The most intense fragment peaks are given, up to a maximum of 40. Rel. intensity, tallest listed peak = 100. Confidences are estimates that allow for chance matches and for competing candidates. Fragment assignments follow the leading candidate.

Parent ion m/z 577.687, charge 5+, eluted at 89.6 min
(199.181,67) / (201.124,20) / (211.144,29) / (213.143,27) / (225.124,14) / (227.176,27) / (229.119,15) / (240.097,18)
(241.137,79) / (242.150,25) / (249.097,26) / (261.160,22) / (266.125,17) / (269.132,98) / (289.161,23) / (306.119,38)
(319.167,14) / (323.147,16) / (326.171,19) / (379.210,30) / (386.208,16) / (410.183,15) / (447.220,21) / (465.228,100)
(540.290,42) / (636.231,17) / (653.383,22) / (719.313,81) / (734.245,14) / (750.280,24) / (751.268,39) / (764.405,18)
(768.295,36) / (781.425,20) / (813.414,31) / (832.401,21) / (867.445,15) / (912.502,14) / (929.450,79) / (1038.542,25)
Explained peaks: {"540.290": "y4", "653.383": "y5 +I", "781.425": "y6 +Q", "1038.542": "y8 +EQ", "813.414": "y13++", "323.147": "b2 +QH[Carbamidomethyl]", "410.183": "b3 +S", "768.295": "b6 +QDD", "386.208": "y3-NH3", "764.405": "y6-NH3", "306.119": "b2-NH3", "636.231": "b5-NH3", "750.280": "b6-H2O", "751.268": "b6-NH3", "326.171": "int(PLD)", "379.210": "int(IQH)"}
Assignment: QH[Carbamidomethyl]SQDDIIQHPLDYVEQQIHQQK
How sure: very low, 25%
Other contenders: [Carbamidomethyl]-QHSQDDIIQHPLDYVEQQIHQQK (very low, 10%); something else (medium, 65%)
These differ only in where the modification sits.
Observed mass: 2883.399 Da

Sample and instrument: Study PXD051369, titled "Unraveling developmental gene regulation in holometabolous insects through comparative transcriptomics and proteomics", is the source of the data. The sample originates from Bombyx mori. Sample details: material: whole animal; time: egg, freshly laid (white); stage: egg. Cleavage enzyme: trypsin. The peptide ions were fragmented by HCD; the mass spectrometer was Orbitrap Exploris 480.